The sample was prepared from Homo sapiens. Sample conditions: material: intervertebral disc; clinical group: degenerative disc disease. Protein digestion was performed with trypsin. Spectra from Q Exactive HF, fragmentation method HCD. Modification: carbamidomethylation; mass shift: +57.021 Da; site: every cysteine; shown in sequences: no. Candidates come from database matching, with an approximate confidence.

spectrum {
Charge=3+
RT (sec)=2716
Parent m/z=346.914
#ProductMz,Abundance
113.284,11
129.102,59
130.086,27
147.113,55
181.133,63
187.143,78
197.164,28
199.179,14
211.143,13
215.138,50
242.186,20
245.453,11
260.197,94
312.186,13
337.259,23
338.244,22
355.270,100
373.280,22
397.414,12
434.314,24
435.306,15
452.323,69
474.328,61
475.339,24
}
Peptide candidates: {"KLIPITIIK": 0.99}
Modifications: none; Formula: C51H95N11O11; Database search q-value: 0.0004; From protein: Target of Nesh-SH3 (ABI3BP, Q7Z7G0); Position in protein: 239-247; Organism: Homo sapiens; Precursor neutral mass: 1037.720 Da; Order not shown by the fragments: K1-L2
Ion assignments:
ion	m/z
b3	355.270
y2	260.197
y3²⁺	187.143
b4	452.323
y4	474.328
y1-H2O	129.102
y1	147.113
IT internal	215.138
y1-NH3	130.086
b4-H2O	434.314
b3-H2O	337.259
b3-NH3	338.244
y3	373.280
b2	242.186
IP internal	211.143